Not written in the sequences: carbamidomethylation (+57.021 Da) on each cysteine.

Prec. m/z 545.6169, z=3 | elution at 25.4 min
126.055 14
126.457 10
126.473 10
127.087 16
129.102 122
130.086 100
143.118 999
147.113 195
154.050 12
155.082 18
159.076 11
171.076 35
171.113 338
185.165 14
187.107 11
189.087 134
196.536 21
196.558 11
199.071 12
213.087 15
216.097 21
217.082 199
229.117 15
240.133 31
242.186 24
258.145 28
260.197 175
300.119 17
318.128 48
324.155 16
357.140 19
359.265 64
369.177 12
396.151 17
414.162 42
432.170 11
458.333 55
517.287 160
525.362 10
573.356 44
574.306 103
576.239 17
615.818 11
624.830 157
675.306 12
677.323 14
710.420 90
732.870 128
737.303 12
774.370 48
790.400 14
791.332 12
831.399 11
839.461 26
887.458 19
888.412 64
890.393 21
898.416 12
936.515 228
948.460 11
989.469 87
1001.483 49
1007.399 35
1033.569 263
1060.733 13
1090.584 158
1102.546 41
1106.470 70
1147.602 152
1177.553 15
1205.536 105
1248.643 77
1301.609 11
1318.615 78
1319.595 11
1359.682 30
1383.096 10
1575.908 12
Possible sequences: {"AVSETGGPPEHDVVLK": "99%"}
Molecular formula: C71H115N19O25
Calculated mass: 1633.8312 Da
Share of listed intensity explained: 79%
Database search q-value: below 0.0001
Protein's organism: Sordaria macrospora
Termini: one end was not made by the enzyme
Order not fixed by the main ion series: A1-V2
Explained peaks: 127.087 internal GP-CO; 129.102 y(1)-H2O; 130.086 y(1)-NH3; 143.118 a(2); 147.113 y(1); 155.082 internal GP; 159.076 internal TG; 171.113 b(2); 187.107 internal VS; 189.087 internal SE-CO; 199.071 internal SE-H2O; 216.097 internal TGG; 217.082 internal SE; 240.133 b(3)-H2O; 242.186 y(2)-H2O; 258.145 b(3); 260.197 y(2); 300.119 internal SET-H2O; 318.128 internal SET; 324.155 internal PPE; 359.265 y(3); 369.177 b(4)-H2O; 458.333 y(4); 517.287 y(9)^2+; 573.356 y(5); 574.306 y(11)^2+; 576.239 internal PPEHD; 624.830 y(12)^2+; 675.306 internal PPEHDV; 677.323 internal PEHDVV; 710.420 y(6); 732.870 y(14)^2+; 839.461 y(7); 936.515 y(8); 1033.569 y(9); 1090.584 y(10); 1147.602 y(11); 1359.682 y(13)-H2O

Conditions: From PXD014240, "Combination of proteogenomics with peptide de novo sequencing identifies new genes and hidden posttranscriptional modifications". Organism of origin: Sordaria macrospora. Sample conditions: strain: R19027 (wild type); genotype: wild type; genome: PRJNA391581; material: mycelium; time: 7 days; medium: BMM liquid medium; method: trypsin digestion, pH 8. Enzyme: trypsin.